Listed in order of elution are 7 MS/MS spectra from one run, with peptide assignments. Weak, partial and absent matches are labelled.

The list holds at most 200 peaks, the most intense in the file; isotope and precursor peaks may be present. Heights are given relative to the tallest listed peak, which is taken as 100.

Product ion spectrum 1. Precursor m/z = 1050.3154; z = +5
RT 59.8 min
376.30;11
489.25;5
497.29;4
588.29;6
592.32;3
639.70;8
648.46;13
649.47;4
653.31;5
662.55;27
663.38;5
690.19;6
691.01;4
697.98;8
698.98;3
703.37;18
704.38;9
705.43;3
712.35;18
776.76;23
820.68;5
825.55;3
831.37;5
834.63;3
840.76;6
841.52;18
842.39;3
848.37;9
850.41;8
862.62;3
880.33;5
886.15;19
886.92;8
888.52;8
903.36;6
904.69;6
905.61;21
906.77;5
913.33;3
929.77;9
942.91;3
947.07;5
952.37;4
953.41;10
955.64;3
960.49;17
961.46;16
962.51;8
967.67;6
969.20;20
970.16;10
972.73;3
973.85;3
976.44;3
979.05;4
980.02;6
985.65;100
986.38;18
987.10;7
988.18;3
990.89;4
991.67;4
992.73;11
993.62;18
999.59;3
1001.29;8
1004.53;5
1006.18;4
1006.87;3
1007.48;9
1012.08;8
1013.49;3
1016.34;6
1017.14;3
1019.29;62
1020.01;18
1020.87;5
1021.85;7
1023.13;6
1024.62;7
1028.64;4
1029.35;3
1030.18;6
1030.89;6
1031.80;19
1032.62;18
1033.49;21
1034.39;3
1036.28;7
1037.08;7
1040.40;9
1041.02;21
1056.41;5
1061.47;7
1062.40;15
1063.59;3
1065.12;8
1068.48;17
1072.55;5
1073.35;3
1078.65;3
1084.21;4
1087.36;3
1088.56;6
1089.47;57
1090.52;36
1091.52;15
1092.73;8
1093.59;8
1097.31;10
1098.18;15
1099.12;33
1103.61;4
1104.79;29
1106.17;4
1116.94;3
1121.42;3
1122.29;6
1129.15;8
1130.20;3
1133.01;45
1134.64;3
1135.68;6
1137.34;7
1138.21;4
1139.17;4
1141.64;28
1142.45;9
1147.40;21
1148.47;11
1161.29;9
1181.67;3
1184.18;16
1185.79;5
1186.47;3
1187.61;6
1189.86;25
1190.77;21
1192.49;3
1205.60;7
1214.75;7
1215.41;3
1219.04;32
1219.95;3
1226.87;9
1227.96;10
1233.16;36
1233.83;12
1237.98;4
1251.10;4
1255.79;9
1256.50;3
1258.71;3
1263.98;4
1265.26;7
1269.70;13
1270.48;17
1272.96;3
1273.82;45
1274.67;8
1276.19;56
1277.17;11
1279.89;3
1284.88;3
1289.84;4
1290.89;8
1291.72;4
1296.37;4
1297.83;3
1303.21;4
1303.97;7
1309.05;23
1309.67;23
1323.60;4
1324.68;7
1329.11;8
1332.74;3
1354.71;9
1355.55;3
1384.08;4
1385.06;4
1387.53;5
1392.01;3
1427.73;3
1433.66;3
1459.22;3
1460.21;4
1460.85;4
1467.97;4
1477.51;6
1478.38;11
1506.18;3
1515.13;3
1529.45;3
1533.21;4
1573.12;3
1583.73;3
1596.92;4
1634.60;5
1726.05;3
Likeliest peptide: (tmt)-MQVDQEEPHVEEQQQQTPAENK(tmt)AESEEMETSQAGSK(tmt)DK(tmt) as its M+1 isotope - toss-up; (tmt)-MQVDQ(deam)EEPHVEEQQQQTPAENK(tmt)AESEEMETSQAGSK(tmt)DK(tmt) - long shot; (tmt)-MQ(deam)VDQEEPHVEEQQQQTPAENK(tmt)AESEEMETSQAGSK(tmt)DK(tmt) - long shot
Protein match: Heat shock 70 kDa protein 4 (HSPA4, P34932)
Assignments for the leading candidate:
985.65 y21^3
1019.29 y22^3
1089.47 b7
1090.52 b7+i
662.55 b9^2
1189.86 y26^3
969.20 b14^2
703.37 b4
960.49 b6
992.73 y5
376.30 y1
1097.31 b16^2
704.38 b4+i
848.37 y3
588.29 b3
489.25 b2
831.37 b5
1323.60 b9
1186.47 b8

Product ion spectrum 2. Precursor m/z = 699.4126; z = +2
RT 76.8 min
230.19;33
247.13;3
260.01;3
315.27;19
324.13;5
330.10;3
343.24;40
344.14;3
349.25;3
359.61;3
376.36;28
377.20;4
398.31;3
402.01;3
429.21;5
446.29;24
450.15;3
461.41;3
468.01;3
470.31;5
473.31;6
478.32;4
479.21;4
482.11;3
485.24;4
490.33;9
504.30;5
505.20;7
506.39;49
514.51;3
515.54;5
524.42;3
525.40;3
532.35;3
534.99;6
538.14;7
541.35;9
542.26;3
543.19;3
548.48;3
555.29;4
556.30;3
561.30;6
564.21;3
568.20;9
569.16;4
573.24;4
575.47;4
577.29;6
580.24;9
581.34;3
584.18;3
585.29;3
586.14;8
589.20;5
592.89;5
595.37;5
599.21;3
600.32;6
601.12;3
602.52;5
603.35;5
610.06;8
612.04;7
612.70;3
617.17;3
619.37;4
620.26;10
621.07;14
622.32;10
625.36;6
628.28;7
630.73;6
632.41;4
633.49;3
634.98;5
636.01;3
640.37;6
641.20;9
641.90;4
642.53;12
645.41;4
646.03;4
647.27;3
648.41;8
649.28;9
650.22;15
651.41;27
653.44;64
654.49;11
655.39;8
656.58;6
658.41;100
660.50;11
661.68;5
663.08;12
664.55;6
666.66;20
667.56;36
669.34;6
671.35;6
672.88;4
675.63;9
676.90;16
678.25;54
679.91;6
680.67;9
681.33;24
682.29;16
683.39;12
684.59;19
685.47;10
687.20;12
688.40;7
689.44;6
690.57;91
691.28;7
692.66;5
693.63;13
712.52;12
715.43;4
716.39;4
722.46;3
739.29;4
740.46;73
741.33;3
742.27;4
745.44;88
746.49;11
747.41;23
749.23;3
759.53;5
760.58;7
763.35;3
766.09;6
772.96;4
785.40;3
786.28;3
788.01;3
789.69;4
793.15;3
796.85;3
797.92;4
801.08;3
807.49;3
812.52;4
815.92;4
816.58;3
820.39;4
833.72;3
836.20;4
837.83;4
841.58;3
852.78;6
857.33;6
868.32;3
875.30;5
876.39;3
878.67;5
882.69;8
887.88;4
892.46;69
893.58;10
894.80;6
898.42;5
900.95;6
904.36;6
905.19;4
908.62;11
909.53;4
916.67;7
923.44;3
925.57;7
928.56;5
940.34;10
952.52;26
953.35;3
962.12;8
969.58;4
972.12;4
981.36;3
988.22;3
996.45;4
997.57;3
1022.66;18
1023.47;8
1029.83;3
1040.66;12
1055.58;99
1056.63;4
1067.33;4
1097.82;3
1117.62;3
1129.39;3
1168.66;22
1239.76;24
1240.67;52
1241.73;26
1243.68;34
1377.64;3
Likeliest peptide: (tmt)-IYFSPANK(tmt) - near certain
Cleavages seen: 7 of 7
Protein match: Protein disulfide-isomerase A3 (PDIA3, P30101)
Assignments:
658.41 y4
1055.58 y7
690.57 precursor-H2O^2
745.44 y5
740.46 b4
892.46 y6
653.44 b3
506.39 b2
343.24 b1
376.36 y1
315.27 a1
1022.66 b7
746.49 y5+i
908.62 b6
654.49 b3+i
893.58 y6+i
490.33 y2
1023.47 b7+i
473.31 y2-NH3
625.36 a3
561.30 y3
478.32 a2
909.53 b6+i
1056.63 y7+i
377.20 y1+i
741.33 b4+i
722.46 b4-H2O

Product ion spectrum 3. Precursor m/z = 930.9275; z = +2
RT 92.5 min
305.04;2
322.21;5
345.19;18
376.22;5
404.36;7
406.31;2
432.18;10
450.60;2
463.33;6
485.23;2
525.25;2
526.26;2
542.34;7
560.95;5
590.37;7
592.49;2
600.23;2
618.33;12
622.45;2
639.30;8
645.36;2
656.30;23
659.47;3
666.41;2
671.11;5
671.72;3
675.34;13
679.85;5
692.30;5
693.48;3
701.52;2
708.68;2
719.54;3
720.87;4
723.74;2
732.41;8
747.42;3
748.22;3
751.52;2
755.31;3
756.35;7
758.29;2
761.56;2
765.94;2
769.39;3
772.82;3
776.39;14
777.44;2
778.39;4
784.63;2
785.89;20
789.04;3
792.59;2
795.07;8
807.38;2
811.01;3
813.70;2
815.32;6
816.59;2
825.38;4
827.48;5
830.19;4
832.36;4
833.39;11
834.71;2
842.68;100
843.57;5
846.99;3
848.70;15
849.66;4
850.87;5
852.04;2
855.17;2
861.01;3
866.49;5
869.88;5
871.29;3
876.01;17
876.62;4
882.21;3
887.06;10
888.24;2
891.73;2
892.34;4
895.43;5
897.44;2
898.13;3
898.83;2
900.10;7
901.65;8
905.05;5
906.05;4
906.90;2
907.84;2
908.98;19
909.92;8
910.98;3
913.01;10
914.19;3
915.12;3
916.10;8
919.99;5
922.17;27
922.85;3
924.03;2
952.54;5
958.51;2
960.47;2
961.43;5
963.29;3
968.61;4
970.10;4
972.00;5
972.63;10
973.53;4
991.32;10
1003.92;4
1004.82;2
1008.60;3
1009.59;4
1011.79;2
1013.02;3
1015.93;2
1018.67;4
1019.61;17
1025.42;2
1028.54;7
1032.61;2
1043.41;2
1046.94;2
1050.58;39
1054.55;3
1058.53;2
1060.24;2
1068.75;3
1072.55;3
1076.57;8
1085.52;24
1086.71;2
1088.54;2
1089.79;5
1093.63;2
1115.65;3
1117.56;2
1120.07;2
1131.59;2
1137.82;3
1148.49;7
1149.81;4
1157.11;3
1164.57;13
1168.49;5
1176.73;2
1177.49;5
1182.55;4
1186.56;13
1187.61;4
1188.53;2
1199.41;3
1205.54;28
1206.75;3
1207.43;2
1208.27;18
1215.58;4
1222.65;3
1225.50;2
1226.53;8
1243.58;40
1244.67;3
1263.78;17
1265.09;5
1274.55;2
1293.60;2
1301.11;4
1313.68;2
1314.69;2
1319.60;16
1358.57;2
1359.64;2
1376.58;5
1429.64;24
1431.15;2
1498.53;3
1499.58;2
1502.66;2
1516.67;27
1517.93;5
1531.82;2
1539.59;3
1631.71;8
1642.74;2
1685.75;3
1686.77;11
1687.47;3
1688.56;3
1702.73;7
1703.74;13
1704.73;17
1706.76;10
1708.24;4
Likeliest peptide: (tmt)-N(deam)SWGTGWGENGYFR - near certain
Cleavages seen: 13 of 13
Protein match: Dipeptidyl peptidase 1 (CTSC, P53634)
Assignments:
1243.58 y11
1205.54 b9
1516.67 y13
922.17 precursor-H2O^2
1429.64 y12
1085.52 y9
656.30 y5
345.19 b1
1019.61 b7
1319.60 b10
776.39 b5
675.34 b4
1186.56 y10
618.33 b3
833.39 b6
1686.77 b13
432.18 b2
1076.57 b8
1226.53 y11-NH3
639.30 y5-NH3
1028.54 y8
590.37 a3
542.34 y4
815.32 b6-H2O
322.21 y2
1376.58 b11
1168.49 y10-H2O
825.38 y7-NH3
1539.59 b12
1244.67 y11+i
1058.53 b8-H2O
600.23 b3-H2O
777.44 b5+i
1086.71 y9+i
485.23 y3
1358.57 b11-H2O

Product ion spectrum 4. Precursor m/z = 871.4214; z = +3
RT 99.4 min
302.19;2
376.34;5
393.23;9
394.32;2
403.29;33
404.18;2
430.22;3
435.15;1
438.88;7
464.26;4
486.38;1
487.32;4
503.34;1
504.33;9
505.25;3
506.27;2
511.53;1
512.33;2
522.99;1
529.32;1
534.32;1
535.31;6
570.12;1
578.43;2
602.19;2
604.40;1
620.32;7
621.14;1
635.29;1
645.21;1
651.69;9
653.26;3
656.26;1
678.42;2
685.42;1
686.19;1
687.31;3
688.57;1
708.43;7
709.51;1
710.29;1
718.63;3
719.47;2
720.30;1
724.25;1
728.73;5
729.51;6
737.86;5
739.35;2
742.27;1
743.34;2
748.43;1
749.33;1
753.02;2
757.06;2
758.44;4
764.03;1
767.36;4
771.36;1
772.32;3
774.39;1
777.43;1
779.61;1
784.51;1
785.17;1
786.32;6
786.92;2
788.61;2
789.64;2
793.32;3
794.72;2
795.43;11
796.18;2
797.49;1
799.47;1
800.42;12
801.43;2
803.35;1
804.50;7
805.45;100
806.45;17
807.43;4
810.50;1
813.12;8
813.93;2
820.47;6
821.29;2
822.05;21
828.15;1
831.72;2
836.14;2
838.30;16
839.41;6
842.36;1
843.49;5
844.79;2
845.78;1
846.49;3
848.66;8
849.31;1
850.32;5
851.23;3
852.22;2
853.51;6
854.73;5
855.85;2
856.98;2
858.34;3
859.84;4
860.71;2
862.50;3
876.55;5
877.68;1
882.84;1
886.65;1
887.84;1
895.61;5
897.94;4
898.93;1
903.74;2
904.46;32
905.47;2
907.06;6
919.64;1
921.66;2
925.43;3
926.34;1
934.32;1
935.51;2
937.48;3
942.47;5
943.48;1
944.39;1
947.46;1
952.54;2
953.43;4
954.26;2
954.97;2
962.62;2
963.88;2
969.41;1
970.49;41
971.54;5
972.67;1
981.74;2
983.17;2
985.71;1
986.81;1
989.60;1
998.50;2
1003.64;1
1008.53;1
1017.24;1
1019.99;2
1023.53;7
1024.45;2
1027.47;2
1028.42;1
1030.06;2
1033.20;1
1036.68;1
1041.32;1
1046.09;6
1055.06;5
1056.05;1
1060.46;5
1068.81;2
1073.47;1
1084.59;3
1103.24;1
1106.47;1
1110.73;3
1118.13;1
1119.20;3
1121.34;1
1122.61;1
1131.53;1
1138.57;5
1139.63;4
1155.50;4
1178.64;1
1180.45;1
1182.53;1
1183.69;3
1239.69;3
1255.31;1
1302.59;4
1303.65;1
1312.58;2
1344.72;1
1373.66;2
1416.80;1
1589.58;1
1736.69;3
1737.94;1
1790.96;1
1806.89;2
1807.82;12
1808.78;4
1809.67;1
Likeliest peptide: (tmt)-YAAC(triox)NAVGQM(ox)ATDFAPGFQK(tmt) - very likely
Cleavages seen: 16 of 19
Protein match: Importin-5 (IPO5, O00410)
Assignments:
805.45 y5
970.49 b7
403.29 y5^2
904.46 b15^2
822.05 y13^2
806.45 y5+i
1807.82 b15
800.42 b5
795.43 b13^2
651.69 b10^2
393.23 b1
504.33 y2
813.12 y13-H2O^2
1023.53 y7
708.43 y4
620.32 y9^2
535.31 b3
907.06 y15^2
1055.06 b18^2
737.86 b12^2
942.47 a7
376.34 y1
876.55 y6
971.54 b7+i
1138.57 y8
1155.50 b9
464.26 b2
1808.78 b15+i
487.32 y2-NH3
1139.63 y8+i
1302.59 b10
1736.69 b14
687.31 b11^2
793.32 y12^2
1239.69 y9
505.25 y2+i
801.43 b5+i
1027.47 b8
1373.66 b11
952.54 b7-H2O
394.32 b1+i
1024.45 y7+i
1028.42 b8+i
709.51 y4+i
1303.65 b10+i
877.68 y6+i

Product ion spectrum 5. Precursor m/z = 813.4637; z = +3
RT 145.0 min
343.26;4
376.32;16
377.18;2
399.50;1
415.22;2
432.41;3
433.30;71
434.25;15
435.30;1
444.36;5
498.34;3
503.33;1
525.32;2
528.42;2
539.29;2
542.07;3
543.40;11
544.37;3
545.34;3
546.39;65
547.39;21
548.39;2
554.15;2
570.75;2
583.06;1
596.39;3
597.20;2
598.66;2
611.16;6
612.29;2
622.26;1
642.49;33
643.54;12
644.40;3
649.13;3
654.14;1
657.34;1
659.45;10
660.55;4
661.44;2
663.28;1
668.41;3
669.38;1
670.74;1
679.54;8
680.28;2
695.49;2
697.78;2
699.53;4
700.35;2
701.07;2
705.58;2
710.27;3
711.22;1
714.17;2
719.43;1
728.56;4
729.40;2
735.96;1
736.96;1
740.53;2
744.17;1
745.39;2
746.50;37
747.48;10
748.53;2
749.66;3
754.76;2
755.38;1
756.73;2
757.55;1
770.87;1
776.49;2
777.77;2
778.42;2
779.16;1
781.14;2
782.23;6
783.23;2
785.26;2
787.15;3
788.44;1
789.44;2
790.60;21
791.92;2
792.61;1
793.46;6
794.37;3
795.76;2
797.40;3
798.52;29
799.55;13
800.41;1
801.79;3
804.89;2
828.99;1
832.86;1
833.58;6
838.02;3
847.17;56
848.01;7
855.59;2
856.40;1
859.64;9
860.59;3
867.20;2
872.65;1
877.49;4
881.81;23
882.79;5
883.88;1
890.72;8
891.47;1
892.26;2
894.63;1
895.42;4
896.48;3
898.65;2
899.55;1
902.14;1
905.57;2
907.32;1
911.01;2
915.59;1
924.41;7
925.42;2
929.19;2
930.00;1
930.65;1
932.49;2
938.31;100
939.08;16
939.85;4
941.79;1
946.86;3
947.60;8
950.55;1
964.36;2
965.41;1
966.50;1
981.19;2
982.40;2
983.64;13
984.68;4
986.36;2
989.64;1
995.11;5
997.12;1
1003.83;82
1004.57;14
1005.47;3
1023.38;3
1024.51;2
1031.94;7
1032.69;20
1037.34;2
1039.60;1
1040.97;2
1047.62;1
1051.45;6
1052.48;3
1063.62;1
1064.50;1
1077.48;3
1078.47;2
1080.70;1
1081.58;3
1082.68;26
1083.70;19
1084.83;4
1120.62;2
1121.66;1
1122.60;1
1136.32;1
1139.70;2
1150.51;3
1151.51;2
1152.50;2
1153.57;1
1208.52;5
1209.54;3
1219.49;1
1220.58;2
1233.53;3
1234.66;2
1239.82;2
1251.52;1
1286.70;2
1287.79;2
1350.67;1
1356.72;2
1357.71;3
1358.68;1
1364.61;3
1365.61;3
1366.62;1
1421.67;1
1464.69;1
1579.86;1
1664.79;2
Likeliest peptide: (tmt)-ITVVGVGQVGM(ox)AC(triox)AISILGK(tmt) - very likely
Cleavages seen: 17 of 19
Protein match: L-lactate dehydrogenase B chain (LDHB, P07195)
Assignments:
938.31 b17-H2O^2
1003.83 b18^2
433.30 y2
546.39 y3
847.17 b15^2
746.50 y5
642.49 b4
798.52 b6
1082.68 b9
790.60 b14^2
547.39 y3+i
1083.70 b9+i
376.32 y1
434.25 y2+i
799.55 b6+i
983.64 b8
643.54 b4+i
543.40 b3
747.48 y5+i
659.45 y4
859.64 y6
444.36 b2
984.68 b8+i
660.55 y4+i
699.53 b5
343.26 b1
544.37 b3+i
1081.58 y8
860.59 y6+i
1357.71 b12
855.59 b7
1139.70 b10
1356.72 y11
377.18 y1+i
528.42 y3-H2O
856.40 b7+i
1358.68 b12+i

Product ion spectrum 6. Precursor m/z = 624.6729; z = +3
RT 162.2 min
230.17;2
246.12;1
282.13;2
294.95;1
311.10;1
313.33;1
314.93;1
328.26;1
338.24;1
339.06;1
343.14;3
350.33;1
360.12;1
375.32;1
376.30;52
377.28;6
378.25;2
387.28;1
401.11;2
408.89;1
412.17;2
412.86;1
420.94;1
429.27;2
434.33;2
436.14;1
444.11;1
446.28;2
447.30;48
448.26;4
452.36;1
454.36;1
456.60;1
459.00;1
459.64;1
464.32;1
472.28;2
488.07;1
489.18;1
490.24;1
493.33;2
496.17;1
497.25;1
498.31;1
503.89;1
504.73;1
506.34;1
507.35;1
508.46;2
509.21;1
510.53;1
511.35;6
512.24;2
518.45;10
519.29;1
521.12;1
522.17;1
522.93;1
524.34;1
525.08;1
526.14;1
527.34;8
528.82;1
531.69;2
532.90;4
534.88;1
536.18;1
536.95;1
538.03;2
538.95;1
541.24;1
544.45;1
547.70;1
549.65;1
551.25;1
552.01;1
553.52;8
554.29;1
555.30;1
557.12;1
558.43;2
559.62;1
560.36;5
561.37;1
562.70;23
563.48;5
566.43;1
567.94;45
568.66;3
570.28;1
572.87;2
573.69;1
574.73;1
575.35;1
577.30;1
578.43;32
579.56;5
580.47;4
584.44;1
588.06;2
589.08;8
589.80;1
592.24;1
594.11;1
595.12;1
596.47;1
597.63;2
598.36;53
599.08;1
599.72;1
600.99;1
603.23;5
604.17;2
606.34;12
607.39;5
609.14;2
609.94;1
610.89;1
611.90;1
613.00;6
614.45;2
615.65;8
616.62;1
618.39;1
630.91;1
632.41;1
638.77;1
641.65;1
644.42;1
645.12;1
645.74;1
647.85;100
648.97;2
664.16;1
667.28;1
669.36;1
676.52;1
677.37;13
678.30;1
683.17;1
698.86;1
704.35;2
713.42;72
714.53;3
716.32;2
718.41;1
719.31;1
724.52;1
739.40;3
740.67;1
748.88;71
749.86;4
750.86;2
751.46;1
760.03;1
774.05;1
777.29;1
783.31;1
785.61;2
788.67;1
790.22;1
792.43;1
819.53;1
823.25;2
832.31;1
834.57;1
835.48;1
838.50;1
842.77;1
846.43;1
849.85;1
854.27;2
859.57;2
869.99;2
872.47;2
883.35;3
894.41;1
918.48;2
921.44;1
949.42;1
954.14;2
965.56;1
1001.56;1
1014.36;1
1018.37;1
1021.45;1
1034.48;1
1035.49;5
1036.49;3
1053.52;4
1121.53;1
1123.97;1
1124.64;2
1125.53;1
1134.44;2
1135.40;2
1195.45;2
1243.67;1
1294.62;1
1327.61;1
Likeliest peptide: no confident match

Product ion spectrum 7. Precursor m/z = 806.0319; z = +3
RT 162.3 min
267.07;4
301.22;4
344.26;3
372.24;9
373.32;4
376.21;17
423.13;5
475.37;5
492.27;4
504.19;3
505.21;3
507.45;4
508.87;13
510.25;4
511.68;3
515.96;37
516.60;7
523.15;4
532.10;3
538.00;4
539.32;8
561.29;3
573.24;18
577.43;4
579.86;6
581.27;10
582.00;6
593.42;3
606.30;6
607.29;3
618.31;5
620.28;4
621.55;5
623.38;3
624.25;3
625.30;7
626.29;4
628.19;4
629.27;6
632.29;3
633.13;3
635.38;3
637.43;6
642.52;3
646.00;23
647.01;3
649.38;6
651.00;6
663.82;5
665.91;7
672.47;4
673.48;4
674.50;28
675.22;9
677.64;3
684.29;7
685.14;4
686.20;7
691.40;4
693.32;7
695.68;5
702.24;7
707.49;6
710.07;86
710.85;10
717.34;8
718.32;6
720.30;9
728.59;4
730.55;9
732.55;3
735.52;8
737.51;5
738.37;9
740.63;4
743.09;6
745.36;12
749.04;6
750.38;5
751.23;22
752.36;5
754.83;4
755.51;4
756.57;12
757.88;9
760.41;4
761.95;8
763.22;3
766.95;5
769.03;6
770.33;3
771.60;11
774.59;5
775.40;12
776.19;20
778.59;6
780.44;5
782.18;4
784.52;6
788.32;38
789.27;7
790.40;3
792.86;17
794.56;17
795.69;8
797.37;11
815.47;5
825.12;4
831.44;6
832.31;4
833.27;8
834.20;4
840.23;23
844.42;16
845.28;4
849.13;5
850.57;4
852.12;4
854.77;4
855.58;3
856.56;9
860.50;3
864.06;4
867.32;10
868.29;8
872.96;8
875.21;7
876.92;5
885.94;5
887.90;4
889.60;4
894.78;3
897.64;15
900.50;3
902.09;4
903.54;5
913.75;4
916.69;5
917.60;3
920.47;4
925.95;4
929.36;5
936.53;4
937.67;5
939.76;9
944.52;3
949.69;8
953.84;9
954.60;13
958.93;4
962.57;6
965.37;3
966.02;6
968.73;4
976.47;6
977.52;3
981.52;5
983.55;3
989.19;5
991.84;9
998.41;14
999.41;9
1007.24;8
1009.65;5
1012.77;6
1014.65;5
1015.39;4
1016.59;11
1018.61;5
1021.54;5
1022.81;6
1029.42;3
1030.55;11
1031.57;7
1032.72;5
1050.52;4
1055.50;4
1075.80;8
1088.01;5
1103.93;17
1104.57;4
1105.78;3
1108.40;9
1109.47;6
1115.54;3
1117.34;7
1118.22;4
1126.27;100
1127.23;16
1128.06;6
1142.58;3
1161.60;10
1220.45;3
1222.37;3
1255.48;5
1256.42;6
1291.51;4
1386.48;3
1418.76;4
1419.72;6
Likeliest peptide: (tmt)-AAPFNNWMEGAMEDLQDTF - near certain
Cleavages seen: 14 of 18
Protein match: Alpha-actinin-1 (ACTN1, P12814)
Assignments:
1126.27 b18^2 or y10
710.07 b11^2
515.96 b7^2
674.50 b10^2
646.00 b9^2
840.23 b13^2
844.42 b6
897.64 b14^2
998.41 y8
775.40 b12^2
1030.55 b7
1161.60 b8
867.32 y7
720.30 y6-H2O
372.24 b2
999.41 y8+i
738.37 y6
953.84 b15^2
730.55 b5
1031.57 b7+i
1255.48 y11
845.28 b6+i
510.25 y4
301.22 b1
267.07 y2
1386.48 y12
623.38 y5

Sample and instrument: Biological source: Homo sapiens. Experimental condition: fraction: 5. Digestion protease: trypsin. Instrument and fragmentation method: Orbitrap Fusion Lumos, CID. Fragment tolerance: 0.5 m/z.